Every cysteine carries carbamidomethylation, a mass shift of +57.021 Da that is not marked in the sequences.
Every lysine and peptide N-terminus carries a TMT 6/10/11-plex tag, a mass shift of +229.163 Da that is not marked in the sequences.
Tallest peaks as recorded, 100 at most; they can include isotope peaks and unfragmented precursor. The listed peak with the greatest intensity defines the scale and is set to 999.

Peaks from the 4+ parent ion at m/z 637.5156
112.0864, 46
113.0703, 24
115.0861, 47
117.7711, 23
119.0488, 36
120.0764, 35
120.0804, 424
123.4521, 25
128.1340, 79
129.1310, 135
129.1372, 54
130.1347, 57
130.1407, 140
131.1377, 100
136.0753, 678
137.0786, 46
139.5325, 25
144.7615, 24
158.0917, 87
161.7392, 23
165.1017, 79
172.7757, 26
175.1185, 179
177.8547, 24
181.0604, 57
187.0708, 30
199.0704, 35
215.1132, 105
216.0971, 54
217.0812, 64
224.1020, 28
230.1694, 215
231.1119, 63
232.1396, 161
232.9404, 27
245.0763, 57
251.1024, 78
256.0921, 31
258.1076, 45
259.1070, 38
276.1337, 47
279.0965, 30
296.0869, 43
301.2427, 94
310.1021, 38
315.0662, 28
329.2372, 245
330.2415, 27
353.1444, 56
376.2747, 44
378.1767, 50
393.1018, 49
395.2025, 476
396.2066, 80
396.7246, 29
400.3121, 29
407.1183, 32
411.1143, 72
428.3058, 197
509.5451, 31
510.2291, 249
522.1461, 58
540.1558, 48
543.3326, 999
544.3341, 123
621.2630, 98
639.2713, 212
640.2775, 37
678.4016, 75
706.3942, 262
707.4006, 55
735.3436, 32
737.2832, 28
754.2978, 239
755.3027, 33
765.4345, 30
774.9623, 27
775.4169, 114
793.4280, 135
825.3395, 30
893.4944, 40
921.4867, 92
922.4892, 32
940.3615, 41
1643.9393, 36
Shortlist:
1) VVDYSQFQES(ph)DDADEDYGR (near certain, 99%)
Error: +0.3 ppm | Intensity explained: 84% | Bonds covered: 14 of 18 | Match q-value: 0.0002 | Neutral mass: 2546.033 Da
Explained peaks: 112.0864 (imm(R-NH3)) | 120.0804 (imm(F)) | 128.1340 (reporter) | 129.1310 (reporter) | 129.1372 (reporter) | 130.1347 (reporter) | 130.1407 (reporter) | 131.1377 (reporter) | 136.0753 (imm(Y)) | 137.0786 (imm(Y) M+1) | 158.0917 (y1-NH3+) | 175.1185 (y1+) | 187.0708 (internal-DA) | 215.1132 (y2-NH3+) | 216.0971 (internal-SQ) | 217.0812 (internal-DE-CO) | 230.1694 (tag ion) | 232.1396 (y2+) | 245.0763 (internal-DE) | 251.1024 (internal-YS) | 258.1076 (internal-QE) | 276.1337 (internal-QF) | 279.0965 (internal-DY) | 301.2427 (a1+) | 329.2372 (b1+) | 330.2415 (b1+ M+1) | 378.1767 (y3-NH3+) | 395.2025 (y3+) | 396.2066 (y3+ M+1) | 400.3121 (a2+) | 428.3058 (b2+) | 510.2291 (y4+) | 543.3326 (b3+) | 544.3341 (b3+ M+1) | 621.2630 (y5-H2O+) | 639.2713 (y5+) | 640.2775 (y5+ M+1) | 678.4016 (a4+) | 706.3942 (b4+) | 707.4006 (b4+ M+1) | 754.2978 (y6+) | 755.3027 (y6+ M+1) | 765.4345 (a5+) | 775.4169 (b5-H2O+) | 793.4280 (b5+) | 825.3395 (y7+) | 893.4944 (a6+) | 921.4867 (b6+) | 922.4892 (b6+ M+1) | 940.3615 (y8+)

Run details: Sampled organism(s): Homo sapiens. Sample details: material: biliary tract cancer cells; strain: KKU-100; time: 30 min; extract: Fe(III)-IMAC phosphopeptide enrichment. Proteolysis: trypsin. The mass spectrometer was Q Exactive.